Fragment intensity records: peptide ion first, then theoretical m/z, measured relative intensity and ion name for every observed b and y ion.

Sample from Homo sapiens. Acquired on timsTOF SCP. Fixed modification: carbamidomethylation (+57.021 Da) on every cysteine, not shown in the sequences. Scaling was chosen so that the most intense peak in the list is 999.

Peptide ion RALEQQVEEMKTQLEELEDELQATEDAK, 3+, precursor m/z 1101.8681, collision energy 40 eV
171.118   52 <b3^2>
235.640   52 <b4^2>
563.267   470 <y5>
634.304   349 <y6>
762.363   314 <y7>
825.458   529 <b7>
875.447   285 <y8>
971.981   999 <b16^2>
1093.044   790 <b18^2>
1119.516   302 <y10>

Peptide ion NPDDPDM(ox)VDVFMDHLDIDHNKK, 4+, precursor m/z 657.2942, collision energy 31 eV
275.208   999 <y2>
389.251   465 <y3>
442.157   390 <b4>
526.310   163 <y4>
641.337   327 <y5>
654.237   578 <b6>
683.333   578 <y11^2>
756.867   540 <y12^2>
801.272   226 <b7>
806.401   540 <y13^2>
863.914   427 <y14^2>
869.448   132 <y7>
1093.006   408 <y18^2>

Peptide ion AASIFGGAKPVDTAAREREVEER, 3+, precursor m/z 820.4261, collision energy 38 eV
230.114   522 <b3>
304.162   967 <y2>
490.266   464 <b5>
661.315   683 <y5>
673.345   999 <y11^2>
821.931   142 <b17^2>
956.995   748 <y17^2>
985.506   393 <y18^2>
1059.040   342 <y19^2>
1114.589   709 <b12>
1115.582   232 <y20^2>
1143.080   213 <b22^2>

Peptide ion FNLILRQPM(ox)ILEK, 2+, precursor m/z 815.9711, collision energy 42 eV
262.119   999 <b2>
276.155   782 <y2>
375.203   824 <b3>
389.239   824 <y3>
488.287   366 <b4>
502.324   575 <y4>
757.472   291 <b6>
885.531   816 <b7>
982.583   733 <b8>
1030.571   458 <y8>
1143.655   75 <y9>
1355.787   316 <b11>

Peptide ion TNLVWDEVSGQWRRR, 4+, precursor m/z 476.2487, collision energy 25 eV
329.182   488 <b3>
401.233   396 <y5^2>
473.260   683 <y7^2>
522.794   517 <y8^2>
587.315   884 <y9^2>
614.330   356 <b5>
644.829   769 <y10^2>
729.357   511 <b6>
737.869   632 <y11^2>
787.403   999 <y12^2>

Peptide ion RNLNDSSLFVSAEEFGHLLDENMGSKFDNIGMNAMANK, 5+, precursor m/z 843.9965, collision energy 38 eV
261.156   433 <y2>
332.193   592 <y3>
450.730   821 <b8^2>
463.233   808 <y4>
498.278   388 <b4>
524.265   846 <b9^2>
534.270   509 <y5>
613.305   554 <b5>
648.313   516 <y6>
700.337   528 <b6>
727.350   509 <y13^2>
779.354   465 <y7>
781.876   146 <b14^2>
787.369   516 <b7>
799.377   922 <y15^2>
836.375   503 <y8>
900.453   999 <b8>
921.918   407 <y17^2>
952.450   713 <b17^2>
1047.522   267 <b9>
1100.495   579 <y20^2>
1146.590   356 <b10>
1310.111   458 <b23^2>
1585.223   293 <y29^2>

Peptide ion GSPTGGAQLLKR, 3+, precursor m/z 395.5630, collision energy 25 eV
303.214   715 <y2>
329.224   749 <y5^2>
364.742   738 <y6^2>
416.298   500 <y3>
421.764   895 <y8^2>
472.288   738 <y9^2>
520.814   610 <y10^2>
529.382   999 <y4>
657.441   447 <y5>
728.478   279 <y6>
785.499   488 <y7>
842.521   476 <y8>
943.568   389 <y9>

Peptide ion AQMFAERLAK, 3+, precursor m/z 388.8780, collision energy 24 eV
331.234   552 <y3>
344.211   691 <y6^2>
417.745   662 <y7^2>
474.242   436 <b8^2>
483.266   784 <y8^2>
487.335   517 <y4>
616.378   337 <y5>
687.415   999 <y6>
834.483   256 <y7>

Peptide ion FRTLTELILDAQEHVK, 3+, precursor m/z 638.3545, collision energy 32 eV
304.177   165 <b2>
310.182   797 <b5^2>
383.240   691 <y3>
413.706   473 <y7^2>
431.245   430 <b7^2>
470.248   733 <y8^2>
487.787   627 <b8^2>
512.283   399 <y4>
518.309   627 <b4>
526.790   159 <y9^2>
601.843   670 <b10^2>
619.356   462 <b5>
640.341   590 <y5>
711.378   404 <y6>
748.399   786 <b6>
826.405   718 <y7>
861.483   999 <b7>
939.489   861 <y8>
974.567   186 <b8>
1052.573   292 <y9>

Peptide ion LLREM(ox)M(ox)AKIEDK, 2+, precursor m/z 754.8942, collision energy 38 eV
227.175   772 <b2>
262.140   675 <y2>
391.182   813 <y3>
504.266   999 <y4>
1005.522   255 <b8>
1118.606   138 <b9>
1247.649   351 <b10>
1362.676   565 <b11>

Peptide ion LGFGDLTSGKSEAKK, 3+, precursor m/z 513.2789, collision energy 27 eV
275.208   542 <y2>
475.287   359 <y4>
524.803   837 <y10^2>
610.828   345 <y12^2>
684.362   999 <y13^2>
712.873   682 <y14^2>

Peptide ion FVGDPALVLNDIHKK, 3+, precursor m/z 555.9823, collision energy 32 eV
275.208   400 <y2>
412.267   374 <y3>
419.193   425 <b4>
516.245   225 <b5>
525.351   205 <y4>
540.332   620 <y9^2>
587.282   138 <b6>
624.377   999 <y11^2>
640.378   543 <y5>
700.366   502 <b7>
710.401   123 <y13^2>
754.421   635 <y6>
759.936   548 <y14^2>
867.505   563 <y7>
966.573   481 <y8>
1079.657   502 <y9>
1150.694   292 <y10>

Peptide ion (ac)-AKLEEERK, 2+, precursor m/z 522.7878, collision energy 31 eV
242.150   117 <b2>
303.214   177 <y2>
432.257   158 <y3>
484.277   147 <b4>
561.299   595 <y4>
690.342   497 <y5>
803.426   999 <y6>
931.521   177 <y7>

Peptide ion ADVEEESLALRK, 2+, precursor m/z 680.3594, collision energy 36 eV
286.140   69 <b3>
303.214   430 <y2>
415.182   999 <b4>
416.298   400 <y3>
487.335   745 <y4>
544.225   315 <b5>
600.419   484 <y5>
673.268   361 <b6>
687.451   653 <y6>
760.300   661 <b7>
816.494   692 <y7>
945.536   546 <y8>